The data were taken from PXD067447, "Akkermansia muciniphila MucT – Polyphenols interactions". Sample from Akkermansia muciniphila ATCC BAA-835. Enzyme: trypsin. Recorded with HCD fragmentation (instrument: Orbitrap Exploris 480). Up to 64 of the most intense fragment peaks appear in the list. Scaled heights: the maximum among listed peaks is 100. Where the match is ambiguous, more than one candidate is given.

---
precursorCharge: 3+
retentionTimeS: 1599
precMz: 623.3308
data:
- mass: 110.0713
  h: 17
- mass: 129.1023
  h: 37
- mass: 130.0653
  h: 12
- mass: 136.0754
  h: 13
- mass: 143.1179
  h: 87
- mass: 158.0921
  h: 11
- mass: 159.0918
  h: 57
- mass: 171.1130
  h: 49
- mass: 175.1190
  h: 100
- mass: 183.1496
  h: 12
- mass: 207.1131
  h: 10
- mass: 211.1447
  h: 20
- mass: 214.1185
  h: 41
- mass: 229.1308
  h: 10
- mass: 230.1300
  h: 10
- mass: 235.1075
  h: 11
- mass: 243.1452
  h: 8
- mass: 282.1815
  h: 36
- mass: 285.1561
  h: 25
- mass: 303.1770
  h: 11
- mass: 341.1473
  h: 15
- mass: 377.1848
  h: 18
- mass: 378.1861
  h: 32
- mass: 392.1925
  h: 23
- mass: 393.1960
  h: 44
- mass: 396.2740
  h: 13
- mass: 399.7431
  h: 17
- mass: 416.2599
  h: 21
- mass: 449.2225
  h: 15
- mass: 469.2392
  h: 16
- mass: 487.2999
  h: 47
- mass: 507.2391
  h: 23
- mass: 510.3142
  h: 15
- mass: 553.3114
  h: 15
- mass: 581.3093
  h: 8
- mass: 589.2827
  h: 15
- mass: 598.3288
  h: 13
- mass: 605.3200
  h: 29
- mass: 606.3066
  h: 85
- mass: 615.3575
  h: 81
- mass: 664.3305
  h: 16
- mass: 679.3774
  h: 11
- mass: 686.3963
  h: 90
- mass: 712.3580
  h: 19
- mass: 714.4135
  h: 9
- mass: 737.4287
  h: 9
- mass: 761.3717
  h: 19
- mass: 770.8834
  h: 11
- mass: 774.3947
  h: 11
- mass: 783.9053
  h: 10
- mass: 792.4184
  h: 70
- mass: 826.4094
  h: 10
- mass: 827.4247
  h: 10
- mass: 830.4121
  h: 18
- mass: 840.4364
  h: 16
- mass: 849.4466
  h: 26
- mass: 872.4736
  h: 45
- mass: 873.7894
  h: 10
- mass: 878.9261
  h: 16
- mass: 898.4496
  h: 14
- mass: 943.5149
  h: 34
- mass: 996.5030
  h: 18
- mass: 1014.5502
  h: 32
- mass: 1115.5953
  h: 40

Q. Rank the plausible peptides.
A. AVNPENKTAAWAQALQR [secure, 99%]

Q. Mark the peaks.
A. 175.12 = y1; 303.18 = y2; 416.26 = y3; 487.30 = y4; 615.36 = y5; 686.40 = y6; 872.47 = y7; 943.51 = y8; 1014.55 = y9; 1115.60 = y10; 679.38 = y12^2; 792.42 = y14^2; 849.45 = y15^2; 171.11 = b2; 285.16 = b3; 996.50 = b10; 158.09 = y1-17; 598.33 = y5-17; 783.91 = y14-17^2; 840.44 = y15-18^2; 774.39 = b15-18^2; 143.12 = a2; 214.12 = internal VN; 243.15 = internal NK; 341.15 = internal NPE; 469.24 = internal PENK; 159.09 = imm(W)

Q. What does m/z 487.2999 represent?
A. mz=487.2999; ion=y4; description=the last 4 residues (ALQR), charge 1+

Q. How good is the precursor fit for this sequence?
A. Calculated m/z 623.3306 implies an error of +0.3 ppm.